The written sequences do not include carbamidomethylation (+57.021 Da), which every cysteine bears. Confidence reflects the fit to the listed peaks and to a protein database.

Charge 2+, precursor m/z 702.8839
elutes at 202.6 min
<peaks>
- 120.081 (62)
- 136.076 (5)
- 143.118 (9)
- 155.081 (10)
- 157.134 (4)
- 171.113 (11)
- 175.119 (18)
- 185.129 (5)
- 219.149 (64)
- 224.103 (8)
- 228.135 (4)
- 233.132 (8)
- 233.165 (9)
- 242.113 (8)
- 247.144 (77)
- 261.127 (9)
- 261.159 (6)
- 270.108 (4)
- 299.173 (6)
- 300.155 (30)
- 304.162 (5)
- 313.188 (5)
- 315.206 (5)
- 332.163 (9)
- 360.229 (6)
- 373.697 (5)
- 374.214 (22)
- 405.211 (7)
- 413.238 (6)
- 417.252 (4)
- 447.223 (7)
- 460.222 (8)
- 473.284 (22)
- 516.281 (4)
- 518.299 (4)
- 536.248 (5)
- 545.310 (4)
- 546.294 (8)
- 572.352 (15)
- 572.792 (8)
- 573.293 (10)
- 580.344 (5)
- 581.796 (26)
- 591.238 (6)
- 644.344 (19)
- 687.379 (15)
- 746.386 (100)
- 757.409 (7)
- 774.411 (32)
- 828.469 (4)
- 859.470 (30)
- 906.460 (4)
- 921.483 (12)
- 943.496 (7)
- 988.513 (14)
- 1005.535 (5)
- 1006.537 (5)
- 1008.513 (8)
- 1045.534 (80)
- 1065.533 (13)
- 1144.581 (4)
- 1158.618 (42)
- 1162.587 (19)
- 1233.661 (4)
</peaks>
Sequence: VFIGELPLMTER (high)
Formula: C64H105N15O18S
Monoisotopic mass: 1403.7483 Da
Intensity explained: 63%
Termini: one end was not made by the enzyme
Order taken from the database: V1-F2, P7-L8
Labelled peaks:
746.386 → y6
1045.534 → y9
247.144 → b2
219.149 → a2
120.081 → imm(F)
1158.618 → y10
300.155 → int IGE
859.470 → y7
644.344 → y11-H2O++
175.119 → y1
988.513 → y8
171.113 → int IG
233.165 → int FI-CO
143.118 → int IG-CO
546.294 → b5
447.223 → int FIGE
405.211 → y3
413.238 → int IGEL
261.159 → int FI
360.229 → b3
373.697 → y6++
536.248 → y4
304.162 → y2
518.299 → a5
417.252 → b4

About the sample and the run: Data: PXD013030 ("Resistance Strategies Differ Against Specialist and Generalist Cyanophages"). Cleaved with trypsin. Fragmentation: HCD; instrument: Q Exactive.